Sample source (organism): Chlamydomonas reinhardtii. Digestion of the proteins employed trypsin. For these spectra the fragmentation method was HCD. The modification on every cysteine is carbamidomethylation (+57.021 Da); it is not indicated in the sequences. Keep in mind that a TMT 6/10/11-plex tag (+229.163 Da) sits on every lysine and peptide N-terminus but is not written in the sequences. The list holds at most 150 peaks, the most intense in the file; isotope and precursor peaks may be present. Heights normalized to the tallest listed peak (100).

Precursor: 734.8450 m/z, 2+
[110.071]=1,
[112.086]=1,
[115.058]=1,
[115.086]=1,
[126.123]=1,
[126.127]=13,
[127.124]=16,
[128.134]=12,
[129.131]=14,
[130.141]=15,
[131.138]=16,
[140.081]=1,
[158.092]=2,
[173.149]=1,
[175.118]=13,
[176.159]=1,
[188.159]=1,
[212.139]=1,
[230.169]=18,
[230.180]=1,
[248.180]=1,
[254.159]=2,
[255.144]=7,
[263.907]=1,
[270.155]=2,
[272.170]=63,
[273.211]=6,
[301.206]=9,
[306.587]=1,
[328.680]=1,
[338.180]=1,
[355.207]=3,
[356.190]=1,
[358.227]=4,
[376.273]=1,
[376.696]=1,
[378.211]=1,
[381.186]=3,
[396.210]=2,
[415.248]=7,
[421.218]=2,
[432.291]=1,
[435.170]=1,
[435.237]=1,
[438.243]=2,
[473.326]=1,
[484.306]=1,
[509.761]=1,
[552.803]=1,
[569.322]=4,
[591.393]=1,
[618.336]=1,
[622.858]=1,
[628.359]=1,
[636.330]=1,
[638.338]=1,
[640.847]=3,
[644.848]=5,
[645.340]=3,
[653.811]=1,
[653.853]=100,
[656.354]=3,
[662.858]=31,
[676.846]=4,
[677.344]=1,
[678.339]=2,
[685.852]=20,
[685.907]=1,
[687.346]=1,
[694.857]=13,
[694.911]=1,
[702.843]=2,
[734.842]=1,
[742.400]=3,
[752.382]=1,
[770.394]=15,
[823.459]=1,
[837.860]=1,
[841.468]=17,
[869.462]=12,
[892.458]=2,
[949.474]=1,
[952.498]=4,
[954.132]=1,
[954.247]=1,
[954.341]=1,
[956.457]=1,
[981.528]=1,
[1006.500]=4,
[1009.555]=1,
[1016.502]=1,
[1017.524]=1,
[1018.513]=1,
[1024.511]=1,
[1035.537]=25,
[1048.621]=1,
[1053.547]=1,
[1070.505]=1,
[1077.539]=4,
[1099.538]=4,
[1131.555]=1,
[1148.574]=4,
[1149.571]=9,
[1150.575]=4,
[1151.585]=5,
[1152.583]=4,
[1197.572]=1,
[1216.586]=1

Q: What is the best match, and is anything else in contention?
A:
* AGGPGSNVM[Oxidation]T[Phospho]PR (99%)

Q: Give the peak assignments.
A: y1 +R 175.118 | y2 +P 272.170 | b1 +A 301.206 | b2 +G 358.227 | b3 +G 415.248 | b5 +PG 569.322 | b6 +S 656.354 | b7 +N 770.394 | b8 +V 869.462 | b9 +M[Oxidation] 1016.502 | y1-17 158.092 | y2-18 254.159 | y2-17 255.144 | y3-98 355.207 | y3-18 435.170 | y9-98 956.457 | y11-98 1070.505 | b6-18 638.338 | b7-18 752.382 | b9-64 952.498 | b10-98 1099.538 | a1 273.211 | a6 628.359 | a7 742.400 | a8 841.468 | prec-98^2 685.852 | prec-64^2 702.843 | prec^2 734.842 | imm(R-17) 112.086 | whole tag 230.169 | tag reporter 126.123 | tag reporter 126.127 | tag reporter 127.124 | tag reporter 128.134 | tag reporter 129.131 | tag reporter 130.141 | tag reporter 131.138